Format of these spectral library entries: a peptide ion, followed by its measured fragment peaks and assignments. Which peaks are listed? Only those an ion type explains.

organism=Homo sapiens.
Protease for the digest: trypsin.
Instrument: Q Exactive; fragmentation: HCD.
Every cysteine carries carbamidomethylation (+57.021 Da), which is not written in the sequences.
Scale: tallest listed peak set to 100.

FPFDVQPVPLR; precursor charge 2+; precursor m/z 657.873
101.073 36 Imm-Q
120.082 100 Imm-F
175.121 27 y1
217.137 72 a2
360.159 33 int. PFD
385.257 25 y3
459.226 17 int. PFDV
507.230 14 b4
581.386 69 y5
584.331 26 y10(2+)
692.415 13 y6-NH3
709.434 28 y6
808.512 14 y7
923.524 36 y8
1070.595 46 y9
1167.646 20 y10
Probability correct: 99%